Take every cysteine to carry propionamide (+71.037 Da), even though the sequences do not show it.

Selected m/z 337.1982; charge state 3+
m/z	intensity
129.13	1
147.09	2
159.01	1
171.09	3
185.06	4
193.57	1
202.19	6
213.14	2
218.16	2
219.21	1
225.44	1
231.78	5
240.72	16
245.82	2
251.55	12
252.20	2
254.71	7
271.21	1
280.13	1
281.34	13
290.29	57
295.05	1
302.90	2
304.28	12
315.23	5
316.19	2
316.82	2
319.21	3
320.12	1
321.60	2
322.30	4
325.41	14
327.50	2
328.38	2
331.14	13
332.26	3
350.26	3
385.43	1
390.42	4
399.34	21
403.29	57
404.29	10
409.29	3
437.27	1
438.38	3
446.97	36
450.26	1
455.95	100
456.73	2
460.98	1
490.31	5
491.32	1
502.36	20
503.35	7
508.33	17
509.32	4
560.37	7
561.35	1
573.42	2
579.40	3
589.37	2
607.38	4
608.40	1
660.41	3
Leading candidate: VLHSAVANAK
P(correct): 99%
Molecular formula: C44H76N14O13; Theoretical neutral mass: 1008.5716 Da; Bonds covered: 5 of 9; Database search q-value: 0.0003; Measured neutral mass: 1008.573 Da; Order taken from the database: S4-A5, A7-K10
Matched peaks: 403.29 (y(4)) | 502.36 (y(5)) | 251.55 (y(5)++) | 399.34 (y(8)++) | 455.95 (y(9)++) | 350.26 (b(3)) | 508.33 (b(5)) | 254.71 (b(5)++) | 607.38 (b(6)) | 315.23 (y(3)-NH3) | 446.97 (y(9)-H2O++) | 304.28 (b(6)++ or y(9)+++) | 404.29 (y(4) isotope) | 503.35 (y(5) isotope) | 509.32 (b(5) isotope) | 608.40 (b(6) isotope)

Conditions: Sample conditions: run type: fraction series; organism: Methanosaeta and Candidatus Velamenicoccus archaeovorus (enrichment culture); material: cells; medium: methanogenic medium with limonene as carbon source; fraction: gel slice 10. Digestion: trypsin. Spectra were acquired by CID fragmentation; the instrument was LTQ Orbitrap Velos. Expect fragment mass errors of up to 0.5 m/z.